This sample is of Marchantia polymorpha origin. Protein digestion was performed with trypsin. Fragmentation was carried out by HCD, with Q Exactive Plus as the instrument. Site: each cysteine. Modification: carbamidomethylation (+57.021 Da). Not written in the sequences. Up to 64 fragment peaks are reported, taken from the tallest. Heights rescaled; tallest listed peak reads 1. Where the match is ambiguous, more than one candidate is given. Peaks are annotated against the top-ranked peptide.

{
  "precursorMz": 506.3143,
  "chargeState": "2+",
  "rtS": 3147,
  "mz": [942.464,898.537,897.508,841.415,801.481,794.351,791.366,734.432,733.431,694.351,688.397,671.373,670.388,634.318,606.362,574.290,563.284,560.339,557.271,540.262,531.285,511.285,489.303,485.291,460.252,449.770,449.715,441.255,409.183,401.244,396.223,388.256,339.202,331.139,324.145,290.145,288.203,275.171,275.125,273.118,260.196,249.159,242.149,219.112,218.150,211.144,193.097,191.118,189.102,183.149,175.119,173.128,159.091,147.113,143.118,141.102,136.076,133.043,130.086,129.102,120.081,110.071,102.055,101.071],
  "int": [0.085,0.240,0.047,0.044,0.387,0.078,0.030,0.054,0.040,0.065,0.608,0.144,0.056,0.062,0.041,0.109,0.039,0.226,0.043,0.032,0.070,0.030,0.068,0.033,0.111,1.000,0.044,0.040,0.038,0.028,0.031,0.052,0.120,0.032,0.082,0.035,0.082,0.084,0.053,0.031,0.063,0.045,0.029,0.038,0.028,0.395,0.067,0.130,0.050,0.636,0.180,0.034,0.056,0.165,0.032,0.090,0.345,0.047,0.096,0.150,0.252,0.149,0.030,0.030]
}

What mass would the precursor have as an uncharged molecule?
By the relation M = (m/z − 1.00728) × 2, M is 1010.614 Da.

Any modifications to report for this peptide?
No.

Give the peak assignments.
- y1, 147.113
- y2, 218.150
- y3, 275.171
- y4, 388.256
- y5, 489.303
- y6, 560.339
- y7, 688.397
- y8, 801.481
- y8^2+, 401.244
- y9, 898.537
- y9^2+, 449.770
- b2, 211.144
- y1-18, 129.102
- y1-17, 130.086
- y7-18, 670.388
- y7-17, 671.373
- y9-17^2+, 441.255
- b6-18, 606.362
- a2, 183.149
- int. IQ, 242.149
- int. PIQ, 339.202
- int. PIQAT, 511.285
- imm Q, 101.071

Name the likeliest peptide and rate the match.
IPIQATIGAK
Certainty: secure
Not ruled out: none in contention

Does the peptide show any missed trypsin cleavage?
Count: 0.

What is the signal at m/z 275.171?
The ion y3 accounts for m/z 275.171: the last 3 residues (GAK), charge 1+.